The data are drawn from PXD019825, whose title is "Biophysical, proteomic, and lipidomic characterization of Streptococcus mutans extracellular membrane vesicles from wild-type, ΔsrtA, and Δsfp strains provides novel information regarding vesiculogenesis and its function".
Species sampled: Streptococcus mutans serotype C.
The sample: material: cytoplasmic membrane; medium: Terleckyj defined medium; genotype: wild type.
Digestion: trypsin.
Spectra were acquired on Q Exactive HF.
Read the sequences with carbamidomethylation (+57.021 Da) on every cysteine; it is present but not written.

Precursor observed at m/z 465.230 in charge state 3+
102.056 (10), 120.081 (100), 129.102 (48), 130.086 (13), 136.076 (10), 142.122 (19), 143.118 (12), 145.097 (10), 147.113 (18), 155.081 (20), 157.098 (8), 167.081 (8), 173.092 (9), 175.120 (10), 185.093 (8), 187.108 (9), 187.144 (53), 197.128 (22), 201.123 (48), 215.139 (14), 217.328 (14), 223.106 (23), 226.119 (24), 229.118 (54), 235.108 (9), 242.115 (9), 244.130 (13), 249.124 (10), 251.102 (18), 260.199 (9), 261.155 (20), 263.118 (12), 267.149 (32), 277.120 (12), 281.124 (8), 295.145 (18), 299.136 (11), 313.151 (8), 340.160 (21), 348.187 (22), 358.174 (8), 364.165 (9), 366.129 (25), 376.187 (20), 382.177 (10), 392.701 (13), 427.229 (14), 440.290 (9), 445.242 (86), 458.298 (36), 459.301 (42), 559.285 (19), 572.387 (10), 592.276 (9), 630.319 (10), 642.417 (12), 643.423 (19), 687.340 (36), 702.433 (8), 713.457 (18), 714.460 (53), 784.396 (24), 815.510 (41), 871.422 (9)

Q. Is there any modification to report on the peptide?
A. Negative.

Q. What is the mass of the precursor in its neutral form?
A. The value is 1392.668 Da, the product of (m/z − 1.00728) and 3.

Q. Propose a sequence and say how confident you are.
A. VEFFSPGANPSNK
Confidence in the match: very high

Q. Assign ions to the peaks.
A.
ion	m/z
imm. F	120.081
y4	445.242
b2	229.118
y1-18	129.102
a2	201.123
y7	687.340
int(FF-28)	267.149
int(PGA)	226.119
y8	784.396
y3	348.187
int(PGAN)	340.160
int(PG)	155.081
b3	376.187
y2	261.155
y5	559.285
y1	147.113
int(FF)	295.145
y4-18	427.229
y2-17	244.130
y8^2+	392.701
y1-17	130.086
int(EF)	277.120
int(NPS)	299.136
y6	630.319
imm. E	102.056
int(FFS)	382.177
int(EF-28)	249.124
int(SPG)	242.115
int(FS)	235.108
int(FFS-18)	364.165
b5-18	592.276
y9	871.422
int(NPS-18)	281.124
int(SP)	185.093
int(SP-18)	167.081
b3-18	358.174
int(SPGA)	313.151
int(SP-28)	157.098

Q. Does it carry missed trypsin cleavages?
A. None present.

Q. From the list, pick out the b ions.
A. b2 and b3.

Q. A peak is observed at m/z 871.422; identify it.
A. That peak, m/z 871.422, is y9: the last 9 residues (SPGANPSNK), charge 1+.